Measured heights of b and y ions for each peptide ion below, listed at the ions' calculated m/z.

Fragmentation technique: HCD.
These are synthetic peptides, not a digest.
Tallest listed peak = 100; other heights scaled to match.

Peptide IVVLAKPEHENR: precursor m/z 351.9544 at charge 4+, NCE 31
175.119,98 [y1]
213.160,31 [b2]
278.135,4 [y4^2]
289.162,18 [y2]
303.823,1 [y7^3]
312.228,2 [b3]
342.657,1 [y5^2]
365.196,11 [y9^3]
391.183,44 [y6^2]
398.219,23 [y10^3]
418.204,13 [y3]
425.312,1 [b4]
431.242,11 [y11^3]
455.230,37 [y7^2]
490.749,38 [y8^2]
494.303,1 [b9^2]
547.291,100 [y9^2]
555.263,10 [y4]
596.825,23 [y10^2]
684.306,5 [y5]
781.359,77 [y6]
909.454,4 [y7]
980.491,3 [y8]

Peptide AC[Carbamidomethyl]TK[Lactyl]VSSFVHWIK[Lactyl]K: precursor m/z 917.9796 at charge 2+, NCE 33
147.113,14 [y1]
347.229,74 [y2]
460.313,29 [y3]
602.330,3 [y9^2]
646.392,49 [y4]
744.869,7 [b12^2]
751.922,6 [y11^2]
783.451,49 [y5]
802.446,6 [y12^2]
882.520,16 [y6]
1116.620,25 [y8]
1203.652,100 [y9]
1302.720,60 [y10]
1502.837,15 [y11]
1603.884,15 [y12]

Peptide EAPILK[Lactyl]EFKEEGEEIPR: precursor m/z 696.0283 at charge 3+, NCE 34
175.119,31 [y1]
201.087,14 [b2]
272.172,52 [y2]
298.140,12 [b3]
385.256,24 [y3]
411.224,4 [b4]
514.298,29 [y4]
543.775,18 [y9^2]
617.309,17 [y10^2]
629.340,27 [b10^2]
643.341,12 [y5]
681.830,17 [y11^2]
700.362,70 [y6]
724.424,3 [b6]
781.888,77 [y12^2]
829.405,60 [y7]
838.430,100 [y13^2]
894.973,38 [y14^2]
943.499,43 [y15^2]
958.448,82 [y8]
1086.543,37 [y9]
1233.611,43 [y10]
1362.654,40 [y11]
1562.770,14 [y12]
1675.854,5 [y13]

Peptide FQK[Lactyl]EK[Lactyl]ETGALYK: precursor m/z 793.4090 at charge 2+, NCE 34
147.113,61 [y1]
276.134,62 [b2]
310.176,80 [y2]
423.260,26 [y3]
476.250,56 [b3]
494.297,13 [y4]
551.319,48 [y5]
605.293,12 [b4]
652.366,70 [y6]
655.846,10 [y10^2]
781.409,64 [y7]
805.409,5 [b5]
981.525,69 [y8]
1110.568,74 [y9]
1310.684,100 [y10]

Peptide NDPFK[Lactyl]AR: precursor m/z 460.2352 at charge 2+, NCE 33
175.119,13 [y1]
230.077,14 [b2]
246.156,14 [y2]
297.174,2 [y4^2]
327.130,2 [b3]
345.700,53 [y5^2]
403.214,1 [y6^2]
446.272,40 [y3]
593.341,62 [y4]
690.393,100 [y5]
805.420,2 [y6]

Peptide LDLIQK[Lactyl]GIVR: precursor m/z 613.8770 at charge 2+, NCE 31
175.119,33 [y1]
229.118,54 [b2]
274.187,8 [y2]
342.202,47 [b3]
386.737,5 [y6^2]
444.293,42 [y4]
455.286,6 [b4]
477.287,1 [b8^2]
499.821,3 [y8^2]
644.409,42 [y5]
772.468,100 [y6]
783.461,3 [b6]
840.483,4 [b7]
885.552,46 [y7]
953.567,1 [b8]
998.636,15 [y8]
1052.635,1 [b9]
1113.663,10 [y9]

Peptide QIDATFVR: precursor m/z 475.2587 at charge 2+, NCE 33
175.119,24 [y1]
242.150,3 [b2]
261.655,1 [y4^2]
274.187,10 [y2]
421.256,24 [y3]
522.303,41 [y4]
593.341,37 [y5]
708.367,100 [y6]
821.452,8 [y7]

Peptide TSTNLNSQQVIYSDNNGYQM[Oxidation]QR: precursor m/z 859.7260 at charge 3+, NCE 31
175.119,100 [y1]
189.087,33 [b2]
290.135,16 [b3]
303.178,18 [y2]
404.178,4 [b4]
450.213,38 [y3]
456.703,3 [y7^2]
517.262,33 [b5]
578.271,44 [y4]
631.305,30 [b6]
718.337,21 [b7]
741.335,2 [y5]
752.828,7 [y12^2]
798.356,51 [y6]
802.362,6 [y13^2]
846.395,31 [b8]
912.399,11 [y7]
930.421,19 [y15^2]
974.454,23 [b9]
1026.442,10 [y8]
1073.522,9 [b10]
1087.500,18 [y18^2]
1141.469,34 [y9]
1228.501,31 [y10]
1391.564,45 [y11]
1504.649,14 [y12]
1603.717,2 [y13]

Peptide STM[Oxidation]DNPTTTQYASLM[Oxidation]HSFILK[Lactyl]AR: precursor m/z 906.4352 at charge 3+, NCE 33
175.119,100 [y1]
246.156,18 [y2]
446.272,26 [y3]
451.149,28 [b4]
559.356,25 [y4]
565.192,17 [b5]
819.509,21 [y6]
906.541,70 [y7]
927.483,18 [y15^2]
1028.530,40 [y17^2]
1043.600,51 [y8]
1190.635,32 [y9]
1390.751,20 [y11]
1461.788,23 [y12]